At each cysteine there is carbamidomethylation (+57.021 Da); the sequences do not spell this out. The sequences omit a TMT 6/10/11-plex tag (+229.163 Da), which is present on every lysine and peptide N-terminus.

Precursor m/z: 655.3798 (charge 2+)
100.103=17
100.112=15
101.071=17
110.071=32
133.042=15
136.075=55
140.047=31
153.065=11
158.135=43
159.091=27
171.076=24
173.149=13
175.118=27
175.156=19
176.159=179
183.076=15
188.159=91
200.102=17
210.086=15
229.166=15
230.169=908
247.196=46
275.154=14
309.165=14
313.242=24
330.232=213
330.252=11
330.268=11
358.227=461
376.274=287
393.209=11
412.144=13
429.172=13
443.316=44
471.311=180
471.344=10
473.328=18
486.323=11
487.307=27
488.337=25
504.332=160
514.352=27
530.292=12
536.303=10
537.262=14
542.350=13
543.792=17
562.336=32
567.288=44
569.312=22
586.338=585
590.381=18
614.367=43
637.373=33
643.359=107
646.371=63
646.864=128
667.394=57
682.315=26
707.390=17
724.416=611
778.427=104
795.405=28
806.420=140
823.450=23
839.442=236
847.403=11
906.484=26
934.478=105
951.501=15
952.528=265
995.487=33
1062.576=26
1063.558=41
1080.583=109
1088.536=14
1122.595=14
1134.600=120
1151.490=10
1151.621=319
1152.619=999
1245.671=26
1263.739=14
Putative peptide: QLDGYQK, secure, 99%
Mods: only the fixed ones
Molecular formula: C53[13C]8H98N12[15N]2O17
Precursor mass error: +0.5 ppm
Cleavages seen: 6 of 6
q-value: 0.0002
Protein: AP-2 complex subunit alpha (NEMVEDRAFT_v1g236331, A7RH33)
Residues: 48-54
Precursor neutral mass: 1308.745 Da
Stretches of unproven order: none
Fragment matches: cleaved tag 230.169; y(4) 724.416; b(3) 586.338; b(1) 358.227; y(1) 376.274; y(6) 952.528; y(5) 839.442; a(1) 330.232; b(2) 471.311; y(2) 504.332; b(5) 806.420; prec-NH3²⁺ 646.864; b(4) 643.359; b(6) 934.478; a(5) 778.427; prec-H2O²⁺ 646.371; y(3) 667.394; immonium Y 136.075; a(2) 443.316; y(2)-NH3 487.307; a(6) 906.484; b(3)-NH3 569.312; immonium Q 101.071; y(4)-NH3 707.390; y(2)-H2O 486.323

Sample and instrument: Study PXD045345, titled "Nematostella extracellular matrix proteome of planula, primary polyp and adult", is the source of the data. The sample under study is from Nematostella vectensis. Experimental condition: material: decellularized mesoglea (extracellular matrix). Proteins were proteolysed with trypsin. Instrument | Q Exactive.